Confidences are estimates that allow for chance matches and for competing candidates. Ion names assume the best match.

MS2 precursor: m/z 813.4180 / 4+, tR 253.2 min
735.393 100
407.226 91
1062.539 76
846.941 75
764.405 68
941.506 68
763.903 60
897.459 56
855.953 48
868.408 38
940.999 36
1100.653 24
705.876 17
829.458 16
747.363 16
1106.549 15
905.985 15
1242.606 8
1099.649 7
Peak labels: {"y3": 407.23, "y7": 897.46, "y10": 1242.61, "b13(2+)": 735.39, "b14(2+)": 763.90, "b16(2+)": 855.95, "b18(2+)": 941.00, "b20(2+)": 1062.54, "b16-H2O(2+)": 846.94, "b14(2+)+i": 764.41, "b18(2+)+i": 941.51}
Peptide call: LRDRIEANLSGLMGPSVAQDMVETFLPYK
Conf.: probable, 90%
Modified residues: none
Elemental formula: C143H232N38O44S2
Calculated monoisotopic mass: 3249.6526 Da
Intensity explained: 82%
From protein: histidine kinase (PP_4695, Q88DX3)
Taxon: Pseudomonas putida
Measured neutral mass: 3249.643 Da
Order not fixed by the main ion series: L1-M13, P15-S16, V17-A18, M21-V22, E23-L26, P27-K29

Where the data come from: Sample species: Pseudomonas putida KT2440. The sample: strain: PaW85 (KT2440 isogenic); material: whole cells; genotype: wild type; medium: M9 glucose + casamino acids; time: mid-log phase. The digest was prepared with trypsin. Source instrument: LTQ Orbitrap XL.